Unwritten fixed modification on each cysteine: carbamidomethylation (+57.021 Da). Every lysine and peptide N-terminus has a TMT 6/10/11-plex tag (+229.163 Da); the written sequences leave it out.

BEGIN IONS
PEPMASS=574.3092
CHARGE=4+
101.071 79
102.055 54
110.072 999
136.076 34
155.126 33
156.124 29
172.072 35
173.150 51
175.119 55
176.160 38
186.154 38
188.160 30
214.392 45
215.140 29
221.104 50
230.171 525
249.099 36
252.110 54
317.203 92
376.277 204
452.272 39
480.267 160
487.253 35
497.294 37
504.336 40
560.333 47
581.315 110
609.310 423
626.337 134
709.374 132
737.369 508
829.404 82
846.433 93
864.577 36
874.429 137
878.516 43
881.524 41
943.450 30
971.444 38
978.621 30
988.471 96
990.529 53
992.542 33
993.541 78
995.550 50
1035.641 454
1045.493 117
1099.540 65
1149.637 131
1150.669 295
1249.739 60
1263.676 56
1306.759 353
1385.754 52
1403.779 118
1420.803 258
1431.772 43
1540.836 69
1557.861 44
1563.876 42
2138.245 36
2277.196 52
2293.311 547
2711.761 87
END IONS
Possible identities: {"SYEQHNGVDGNMKK": "99%"}
Modifications: only the fixed ones | Theoretical neutral mass: 2293.2094 Da | Precursor error: -0.7 ppm | Explained intensity: 71% | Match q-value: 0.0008
Peaks accounted for:
m/z 376.277: y1
m/z 864.577: y3
m/z 978.621: y4
m/z 1035.641: y5
m/z 1150.669: y6
m/z 1249.739: y7
m/z 1306.759: y8
m/z 1420.803: y9
m/z 1557.861: y10
m/z 317.203: b1
m/z 480.267: b2
m/z 609.310: b3
m/z 737.369: b4
m/z 874.429: b5
m/z 988.471: b6
m/z 1045.493: b7
m/z 1403.779: y9-NH3
m/z 1540.836: y10-NH3
m/z 971.444: b6-NH3
m/z 452.272: a2
m/z 581.315: a3
m/z 709.374: a4
m/z 846.433: a5
m/z 172.072: internal-NG
m/z 252.110: internal-HN
m/z 101.071: imm(Q)
m/z 102.055: imm(E)
m/z 110.072: imm(H)
m/z 136.076: imm(Y)
m/z 230.171: whole tag

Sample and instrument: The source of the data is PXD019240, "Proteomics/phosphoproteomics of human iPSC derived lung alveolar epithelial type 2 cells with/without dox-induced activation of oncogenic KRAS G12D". Sample origin: Homo sapiens. Sample details: strain: iPSC line with NKX2-1 GFP and SFTPC tdTomato reporters; material: iPSC-derived alveolar epithelial type 2 cells; genotype: doxycycline-inducible KRAS G12D in AAVS1; extract: whole proteome; tmt mix: doxycycline vs vehicle. Digest: trypsin. Acquired on Q Exactive HF-X. Fragment peaks have been charge-reduced to 1+ wherever their charge could be determined.